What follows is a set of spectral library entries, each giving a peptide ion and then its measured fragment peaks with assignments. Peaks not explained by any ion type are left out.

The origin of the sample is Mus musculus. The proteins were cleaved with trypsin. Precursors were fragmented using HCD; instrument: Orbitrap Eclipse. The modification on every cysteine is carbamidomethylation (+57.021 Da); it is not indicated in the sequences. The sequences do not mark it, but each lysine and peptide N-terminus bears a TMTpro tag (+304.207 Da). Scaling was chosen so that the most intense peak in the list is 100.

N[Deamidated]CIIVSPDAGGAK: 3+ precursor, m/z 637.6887
<peaks>
157.097 ... 4 int SP-CO
185.092 ... 9 int SP
187.108 ... 3 int VS
213.087 ... 29 int PD
284.124 ... 13 int PDA
300.119 ... 15 int SPD
305.215 ... 8 intact tag
420.242 ... 34 b1
451.320 ... 48 y1
460.262 ... 23 y7++
503.778 ... 3 y8++
522.357 ... 19 y2
579.378 ... 27 y3
580.272 ... 68 b2
665.361 ... 19 a3
693.356 ... 100 b3
707.437 ... 30 y5
778.445 ... 10 a4
805.439 ... 4 y6-NH3
806.440 ... 82 b4
822.464 ... 22 y6
877.512 ... 3 a5
901.506 ... 3 y7-H2O
905.508 ... 34 b5
919.516 ... 31 y7
964.545 ... 4 a6
974.529 ... 12 b6-H2O
992.540 ... 22 b6
1006.548 ... 11 y8
1105.616 ... 4 y9
</peaks>
Posterior probability: 99%

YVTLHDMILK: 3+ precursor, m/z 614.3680
<peaks>
110.071 ... 30 immonium H
253.093 ... 14 int HD
305.214 ... 4 intact tag
366.178 ... 5 int LHD
451.320 ... 32 y1
459.772 ... 11 b5++
468.278 ... 15 b1
497.218 ... 3 int LHDM
508.280 ... 3 b6-H2O++
517.286 ... 100 b6++
521.806 ... 2 y6-H2O++
530.811 ... 3 y6++
564.404 ... 41 y2
567.347 ... 18 b2
582.807 ... 12 b7++
639.348 ... 3 b8++
640.398 ... 3 a3
650.384 ... 12 b3-H2O
668.395 ... 36 b3
677.489 ... 16 y3
753.485 ... 4 a4
763.469 ... 10 b4-H2O
781.479 ... 42 b4
808.529 ... 12 y4
923.555 ... 17 y5
1060.613 ... 4 y6
</peaks>
Posterior probability: 99%